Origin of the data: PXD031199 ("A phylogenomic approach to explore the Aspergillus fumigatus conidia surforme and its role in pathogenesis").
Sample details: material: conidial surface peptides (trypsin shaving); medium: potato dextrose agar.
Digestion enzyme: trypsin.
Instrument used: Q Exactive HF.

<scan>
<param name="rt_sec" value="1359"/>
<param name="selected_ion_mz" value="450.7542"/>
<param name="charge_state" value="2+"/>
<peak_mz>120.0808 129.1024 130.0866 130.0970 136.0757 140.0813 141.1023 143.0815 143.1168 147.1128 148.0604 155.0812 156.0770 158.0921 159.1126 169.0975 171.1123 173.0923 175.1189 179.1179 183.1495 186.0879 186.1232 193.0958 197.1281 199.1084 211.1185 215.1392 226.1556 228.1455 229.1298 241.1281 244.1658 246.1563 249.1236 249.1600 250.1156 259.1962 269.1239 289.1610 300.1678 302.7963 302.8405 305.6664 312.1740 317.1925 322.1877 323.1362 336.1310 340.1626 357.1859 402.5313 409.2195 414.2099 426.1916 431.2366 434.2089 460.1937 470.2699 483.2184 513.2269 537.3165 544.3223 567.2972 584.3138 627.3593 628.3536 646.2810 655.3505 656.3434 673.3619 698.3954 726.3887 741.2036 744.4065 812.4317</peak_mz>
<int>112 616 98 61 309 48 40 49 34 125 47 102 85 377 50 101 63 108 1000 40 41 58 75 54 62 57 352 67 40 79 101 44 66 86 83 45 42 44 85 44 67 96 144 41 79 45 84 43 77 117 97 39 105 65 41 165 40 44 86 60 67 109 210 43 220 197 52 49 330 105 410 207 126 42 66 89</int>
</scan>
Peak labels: 143.0815 is int. AA | 158.0921 is y1-NH3 | 175.1189 is y1 | 186.0879 is int. NA | 211.1185 is b2-NH3 | 228.1455 is b2 | 229.1298 is y2-NH3 | 246.1563 is y2 | 300.1678 is y3-NH3 | 317.1925 is y3 | 340.1626 is b3-NH3 | 357.1859 is b3 | 414.2099 is y4-NH3 | 431.2366 is y4 | 470.2699 is b4 | 544.3223 is y5 | 584.3138 is b5 | 627.3593 is a6 | 655.3505 is b6 | 673.3619 is y6 | 698.3954 is a7 | 726.3887 is b7 | 812.4317 is y7-NH3
Peptide: ARELNAAR 99%
Elemental formula: C36H65N15O12
Error: +0.1 ppm
Intensity explained: 51%
Bond coverage: 6 of 7
Observed mass: 899.494 Da
Order not shown by the fragments: A1-R2